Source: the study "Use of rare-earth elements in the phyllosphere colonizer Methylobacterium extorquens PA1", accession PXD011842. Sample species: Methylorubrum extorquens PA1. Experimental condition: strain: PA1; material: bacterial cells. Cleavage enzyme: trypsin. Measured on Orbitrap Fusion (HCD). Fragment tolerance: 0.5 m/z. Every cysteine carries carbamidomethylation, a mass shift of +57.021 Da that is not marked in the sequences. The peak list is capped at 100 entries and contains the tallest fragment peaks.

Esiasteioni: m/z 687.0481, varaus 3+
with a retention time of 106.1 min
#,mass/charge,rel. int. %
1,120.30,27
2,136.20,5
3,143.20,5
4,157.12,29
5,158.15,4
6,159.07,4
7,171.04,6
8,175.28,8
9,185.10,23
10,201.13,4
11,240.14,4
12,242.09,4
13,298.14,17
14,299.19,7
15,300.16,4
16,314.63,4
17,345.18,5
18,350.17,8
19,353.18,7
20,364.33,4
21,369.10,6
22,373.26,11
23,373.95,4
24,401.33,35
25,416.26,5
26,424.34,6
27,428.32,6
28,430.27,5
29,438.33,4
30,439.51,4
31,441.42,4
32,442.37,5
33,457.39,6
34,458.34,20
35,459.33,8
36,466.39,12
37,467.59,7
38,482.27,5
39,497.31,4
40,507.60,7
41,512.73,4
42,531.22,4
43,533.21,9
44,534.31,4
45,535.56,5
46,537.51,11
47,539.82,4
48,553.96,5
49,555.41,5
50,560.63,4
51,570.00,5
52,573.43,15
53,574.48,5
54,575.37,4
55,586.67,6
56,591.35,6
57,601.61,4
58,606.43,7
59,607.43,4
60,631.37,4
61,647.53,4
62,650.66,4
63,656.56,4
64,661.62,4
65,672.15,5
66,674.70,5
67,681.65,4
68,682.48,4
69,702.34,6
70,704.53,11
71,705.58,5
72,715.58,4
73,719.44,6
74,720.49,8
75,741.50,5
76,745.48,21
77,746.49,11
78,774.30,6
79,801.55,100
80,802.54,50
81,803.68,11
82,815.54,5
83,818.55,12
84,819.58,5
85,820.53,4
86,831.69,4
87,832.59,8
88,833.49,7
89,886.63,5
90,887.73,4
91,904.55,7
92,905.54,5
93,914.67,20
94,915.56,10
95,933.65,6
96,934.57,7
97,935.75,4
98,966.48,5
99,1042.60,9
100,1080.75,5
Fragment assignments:
136.20	Imm-Y
157.12	y1-H2O or a2
175.28	y1
185.10	b2
298.14	b3
401.33	y7^2
458.34	y4
459.33	y4+i
537.51	b6-H2O
573.43	y5
574.48	y5+i
704.53	y6
705.58	y6+i
801.55	y7
904.55	b9
905.54	b9+i
914.67	y8
915.56	y8+i
1042.60	y9
Assignment: AILASVYEGLQLPMDLGLR
Confidence in the match: secure
Modifications: none
Elemental formula: C93H155N23O27S
Mass error: +2.0 ppm
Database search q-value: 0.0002
Observed mass: 2058.122 Da
Residues whose order the peaks leave open: A1-I2, A4-G9, L16-L18